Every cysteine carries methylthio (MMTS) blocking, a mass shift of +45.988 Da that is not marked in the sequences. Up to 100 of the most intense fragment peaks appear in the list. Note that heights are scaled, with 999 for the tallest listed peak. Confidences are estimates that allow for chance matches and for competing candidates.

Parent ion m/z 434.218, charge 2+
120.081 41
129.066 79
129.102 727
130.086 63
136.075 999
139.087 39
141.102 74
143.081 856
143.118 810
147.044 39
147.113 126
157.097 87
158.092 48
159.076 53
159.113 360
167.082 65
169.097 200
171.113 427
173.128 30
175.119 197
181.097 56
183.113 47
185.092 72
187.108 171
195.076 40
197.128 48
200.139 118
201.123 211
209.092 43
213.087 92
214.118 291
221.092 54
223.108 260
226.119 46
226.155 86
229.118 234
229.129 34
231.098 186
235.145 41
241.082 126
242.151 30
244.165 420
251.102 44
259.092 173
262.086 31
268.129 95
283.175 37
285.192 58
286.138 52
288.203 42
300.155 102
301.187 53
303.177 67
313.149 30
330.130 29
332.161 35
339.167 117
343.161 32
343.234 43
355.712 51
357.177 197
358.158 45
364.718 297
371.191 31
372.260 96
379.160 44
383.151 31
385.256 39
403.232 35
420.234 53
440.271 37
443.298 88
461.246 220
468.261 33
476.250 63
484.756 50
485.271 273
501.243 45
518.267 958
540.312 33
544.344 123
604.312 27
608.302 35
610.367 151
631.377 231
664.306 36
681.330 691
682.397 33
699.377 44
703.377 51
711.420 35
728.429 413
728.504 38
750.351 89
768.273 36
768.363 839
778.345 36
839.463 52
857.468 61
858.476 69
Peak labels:
- imm Y, 136.075
- y6, 518.267
- y8, 768.363
- y7, 681.330
- a2, 159.113
- y5, 461.246
- b2-18, 169.097
- y1, 175.119
- b2, 187.108
- y8-18, 750.351
- y3, 303.177
- y1-17, 158.092
- y6-17, 501.243
- int YGGT, 379.160
- y7-17, 664.306
- b3-18, 332.161
- y2-17, 229.129
Leading candidate: VSYGGTGAR
Posterior probability: 99%
Close rivals: none in contention
Modifications: none | Elemental formula: C36H58N12O13 | Theoretical neutral mass: 866.4246 Da | Intensity explained: 34% | Cleavages seen: 6 of 8 | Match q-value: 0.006 | Order not fixed by the main ion series: G5-T6, G7-A8
Apparently also in the isolation window: AAAVEEPSTAKPK, 3+, precursor 433.57. Ions: b2 143.081, y1 147.113, b3 214.118, y2 244.165, y3 372.260, y4 443.298, y5 544.344, y6 631.377, y7 728.429, y8 857.468

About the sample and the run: Taxon: Marchantia polymorpha. Digested with trypsin. Tandem mass spectra were obtained on Orbitrap Exploris 480 by means of HCD fragmentation.